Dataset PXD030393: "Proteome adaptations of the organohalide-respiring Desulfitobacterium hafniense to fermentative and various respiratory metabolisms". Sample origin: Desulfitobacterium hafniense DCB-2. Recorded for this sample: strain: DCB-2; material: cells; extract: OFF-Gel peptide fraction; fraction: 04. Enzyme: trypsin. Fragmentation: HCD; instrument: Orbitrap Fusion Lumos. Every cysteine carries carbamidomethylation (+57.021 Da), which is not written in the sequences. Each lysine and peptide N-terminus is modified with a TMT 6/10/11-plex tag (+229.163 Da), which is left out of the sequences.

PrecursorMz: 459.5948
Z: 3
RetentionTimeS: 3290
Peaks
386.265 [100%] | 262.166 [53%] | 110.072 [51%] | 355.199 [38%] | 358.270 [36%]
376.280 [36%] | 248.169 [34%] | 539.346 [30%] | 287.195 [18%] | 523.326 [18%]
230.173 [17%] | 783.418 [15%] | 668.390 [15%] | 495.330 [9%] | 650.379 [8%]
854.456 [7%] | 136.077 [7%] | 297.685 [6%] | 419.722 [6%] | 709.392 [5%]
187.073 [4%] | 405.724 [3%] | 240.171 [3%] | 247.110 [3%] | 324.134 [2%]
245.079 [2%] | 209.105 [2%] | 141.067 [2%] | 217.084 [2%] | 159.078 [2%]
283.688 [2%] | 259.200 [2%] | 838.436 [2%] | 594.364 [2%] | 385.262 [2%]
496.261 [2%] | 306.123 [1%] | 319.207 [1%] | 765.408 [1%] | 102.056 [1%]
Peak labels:
ion	m/z
y1 +K	376.280
y2 +Y	539.346
y3 +E	668.390
y4 +D	783.418
y5 +A	854.456
y6²⁺ +H	496.261
b1 +G	287.195
b2 +V	386.265
b3 +H	523.326
b3²⁺	262.166
b4 +A	594.364
b4²⁺	297.685
b5 +D	709.392
b5²⁺	355.199
b6 +E	838.436
b6²⁺	419.722
y3-H2O	650.379
y4-H2O	765.408
a1	259.200
a2	358.270
a3	495.330
internal-AD-CO	159.078
internal-AD	187.073
internal-HA	209.105
internal-DE-CO	217.084
internal-DE	245.079
internal-HAD	324.134
immonium E	102.056
immonium H	110.072
immonium Y	136.077
cleaved tag	230.173
Match: GVHADEYK - very strong, 99%
Modifications: only the fixed ones; Chemical formula: C56[13C]8H99N13[15N]2O18; Bonds covered: 7 of 7; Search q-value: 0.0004; Protein match: Polysulphide reductase NrfD (Dhaf_3359, B8G2M7); Residues: 174-181; Taxon: Desulfitobacterium hafniense